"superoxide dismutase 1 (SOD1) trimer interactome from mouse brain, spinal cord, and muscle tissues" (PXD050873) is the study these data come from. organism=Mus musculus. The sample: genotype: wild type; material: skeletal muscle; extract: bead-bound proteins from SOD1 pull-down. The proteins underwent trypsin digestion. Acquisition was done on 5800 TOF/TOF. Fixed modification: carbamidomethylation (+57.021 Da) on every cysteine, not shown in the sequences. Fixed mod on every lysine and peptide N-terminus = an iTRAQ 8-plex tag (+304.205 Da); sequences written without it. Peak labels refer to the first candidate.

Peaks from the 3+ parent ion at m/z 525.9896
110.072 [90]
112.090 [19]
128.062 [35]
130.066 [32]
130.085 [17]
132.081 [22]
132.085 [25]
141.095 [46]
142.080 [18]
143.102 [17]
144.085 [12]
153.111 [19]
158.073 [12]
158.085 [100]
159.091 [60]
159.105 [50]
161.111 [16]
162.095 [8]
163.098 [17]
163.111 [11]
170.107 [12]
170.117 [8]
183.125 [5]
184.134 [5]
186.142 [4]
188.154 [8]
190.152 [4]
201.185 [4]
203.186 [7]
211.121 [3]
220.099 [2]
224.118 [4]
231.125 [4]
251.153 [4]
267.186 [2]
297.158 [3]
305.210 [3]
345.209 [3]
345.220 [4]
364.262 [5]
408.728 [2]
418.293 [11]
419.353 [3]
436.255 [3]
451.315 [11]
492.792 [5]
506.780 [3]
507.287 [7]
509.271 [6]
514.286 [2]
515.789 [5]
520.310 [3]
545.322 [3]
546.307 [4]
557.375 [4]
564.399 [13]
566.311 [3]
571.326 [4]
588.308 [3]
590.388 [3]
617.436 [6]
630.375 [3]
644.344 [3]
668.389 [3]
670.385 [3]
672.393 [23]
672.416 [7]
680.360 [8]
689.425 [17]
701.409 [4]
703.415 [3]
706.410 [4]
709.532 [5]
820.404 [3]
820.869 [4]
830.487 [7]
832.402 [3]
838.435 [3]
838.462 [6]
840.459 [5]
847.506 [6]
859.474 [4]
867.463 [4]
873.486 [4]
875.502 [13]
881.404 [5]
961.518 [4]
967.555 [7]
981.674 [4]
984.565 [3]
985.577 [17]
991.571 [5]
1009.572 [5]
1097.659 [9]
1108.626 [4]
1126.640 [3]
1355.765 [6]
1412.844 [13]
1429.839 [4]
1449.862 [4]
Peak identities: 451.315 y1 +K, 564.399 y2 +L, 418.293 b1 +I, 689.425 b3 +RD, 345.220 b3 2+, 875.502 b4 +W, 506.780 b5 2+ +H, 984.565 y5-H2O, 492.792 y5-H2O 2+, 571.326 y6-NH3 2+, 557.375 b2-NH3, 672.393 b3-NH3, 1108.626 b6-NH3, 847.506 a4, 520.310 prec-NH3 3+, 110.072 immonium H, 159.091 immonium W, 305.210 tag ion
Best match: IRDWHLK
ID confidence: 90%
Formula: C59[13C]14H118N20[15N]2O16
Bond coverage: 5 of 6
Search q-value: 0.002
Measured neutral mass: 1574.947 Da